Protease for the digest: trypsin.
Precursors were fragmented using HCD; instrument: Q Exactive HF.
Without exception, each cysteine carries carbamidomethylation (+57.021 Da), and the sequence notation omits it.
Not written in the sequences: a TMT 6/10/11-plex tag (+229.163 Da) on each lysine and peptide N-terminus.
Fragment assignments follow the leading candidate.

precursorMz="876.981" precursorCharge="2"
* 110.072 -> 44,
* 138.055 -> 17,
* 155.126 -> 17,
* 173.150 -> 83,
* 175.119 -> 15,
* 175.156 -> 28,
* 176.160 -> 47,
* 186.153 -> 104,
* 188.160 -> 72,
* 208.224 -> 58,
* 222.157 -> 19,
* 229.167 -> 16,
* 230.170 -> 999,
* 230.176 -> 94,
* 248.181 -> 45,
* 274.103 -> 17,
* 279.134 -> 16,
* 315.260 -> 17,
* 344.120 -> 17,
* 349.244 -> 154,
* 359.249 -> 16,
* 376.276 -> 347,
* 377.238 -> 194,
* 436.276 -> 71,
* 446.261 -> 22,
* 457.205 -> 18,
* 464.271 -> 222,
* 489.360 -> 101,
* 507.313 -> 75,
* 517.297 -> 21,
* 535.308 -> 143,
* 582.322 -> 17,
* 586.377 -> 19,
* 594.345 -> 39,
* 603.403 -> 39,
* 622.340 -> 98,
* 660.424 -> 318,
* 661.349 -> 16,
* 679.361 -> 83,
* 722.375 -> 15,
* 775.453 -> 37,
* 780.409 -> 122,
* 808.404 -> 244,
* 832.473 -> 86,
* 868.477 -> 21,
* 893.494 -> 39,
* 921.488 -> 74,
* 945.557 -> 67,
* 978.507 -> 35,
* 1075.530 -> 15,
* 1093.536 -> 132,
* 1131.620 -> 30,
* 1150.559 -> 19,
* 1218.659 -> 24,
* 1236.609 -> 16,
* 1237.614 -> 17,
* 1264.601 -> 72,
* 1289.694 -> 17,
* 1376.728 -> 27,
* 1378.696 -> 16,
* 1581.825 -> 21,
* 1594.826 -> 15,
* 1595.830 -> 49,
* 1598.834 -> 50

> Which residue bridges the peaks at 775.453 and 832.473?
The residue matching the gap of 57.020 is glycine (G), residue mass 57.021.

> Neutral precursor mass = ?
Taking the proton mass 1.00728 off the m/z and then multiplying by 2 gives 1751.947 Da.

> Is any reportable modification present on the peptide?
Yes, deamidation on N9.

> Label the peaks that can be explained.
y1 +K 376.276
y2 +I 489.360
y3 +N 603.403
y4 +G 660.424
y5 +N[Deamidated] 775.453
y6 +G 832.473
y7 +L 945.557
y9 +GE 1131.620
y10 +S 1218.659
y11 +A 1289.694
y12 +S 1376.728
b1 +F 377.238
b2 +S 464.271
b3 +A 535.308
b4 +S 622.340
b5 +G 679.361
b6 +E 808.404
b7 +L 921.488
b8 +G 978.507
b9 +N[Deamidated] 1093.536
b10 +G 1150.559
b11 +N 1264.601
y1-NH3 359.249
y3-NH3 586.377
b2-H2O 446.261
b3-H2O 517.297
b5-H2O 661.349
b9-H2O 1075.530
a1 349.244
a2 436.276
a3 507.313
a4 594.345
a6 780.409
a7 893.494
a11 1236.609
int. SGE 274.103
int. GN[Deamidated]GN 344.120
intact tag 230.170
a11 isotope 1237.614

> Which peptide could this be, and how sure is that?
FSASGELGN[Deamidated]GNIK 99%

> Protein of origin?
Proliferating cell nuclear antigen (PCNA, P12004), residues 169 to 181.

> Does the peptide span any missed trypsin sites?
None.

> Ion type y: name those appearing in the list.
y1, y2, y3, y4, y5, y6, y7, y9, y10, y11 and y12.

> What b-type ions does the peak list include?
b1, b2, b3, b4, b5, b6, b7, b8, b9, b10 and b11.